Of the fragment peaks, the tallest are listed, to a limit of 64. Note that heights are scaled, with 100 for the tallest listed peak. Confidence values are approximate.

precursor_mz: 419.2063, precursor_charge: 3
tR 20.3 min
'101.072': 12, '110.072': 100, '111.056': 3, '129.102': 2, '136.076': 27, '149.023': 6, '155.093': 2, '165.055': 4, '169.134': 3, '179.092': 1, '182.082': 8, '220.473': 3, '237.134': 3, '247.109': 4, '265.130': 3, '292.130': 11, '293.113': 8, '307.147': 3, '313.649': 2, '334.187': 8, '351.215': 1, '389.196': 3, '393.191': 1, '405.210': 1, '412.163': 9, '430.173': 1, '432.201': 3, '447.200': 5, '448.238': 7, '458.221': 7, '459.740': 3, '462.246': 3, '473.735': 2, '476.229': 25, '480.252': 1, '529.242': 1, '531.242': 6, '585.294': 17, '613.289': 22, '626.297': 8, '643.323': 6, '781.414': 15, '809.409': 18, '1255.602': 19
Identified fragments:
* 182.08 = y1
* 447.20 = y3
* 643.32 = y5
* 389.20 = b3
* 476.23 = b4
* 613.29 = b5
* 307.15 = b5^2+
* 809.41 = b7
* 405.21 = b7^2+
* 473.74 = b8^2+
* 292.13 = y2-H2O
* 293.11 = y2-NH3
* 430.17 = y3-NH3
* 529.24 = y4-NH3
* 626.30 = y5-NH3
* 313.65 = y5-NH3^2+
* 458.22 = b4-H2O
* 448.24 = a4
* 585.29 = a5
* 781.41 = a7
* 1255.60 = parent
* 237.13 = int(VH)
* 334.19 = int(HPV)
* 462.25 = int(PVHQ)
* 101.07 = imm Q
* 110.07 = imm H
* 136.08 = imm Y
Interpretation: RMTSHPVHQY
P(correct): 99%
PTMs: none
Precursor mass error: +3.4 ppm
Intensity explained: 86%
Bonds covered: 6 of 9
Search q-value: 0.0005
Species: Homo sapiens
Observed mass: 1254.597 Da

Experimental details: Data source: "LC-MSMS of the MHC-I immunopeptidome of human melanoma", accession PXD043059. The sample under study is from Homo sapiens. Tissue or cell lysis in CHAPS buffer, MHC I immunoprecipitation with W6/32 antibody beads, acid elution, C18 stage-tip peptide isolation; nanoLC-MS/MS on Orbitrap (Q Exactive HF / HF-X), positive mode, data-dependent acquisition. Recorded for this sample: extract: MHC class I immunoprecipitated peptides. The peptides were not produced by a protease digestion step.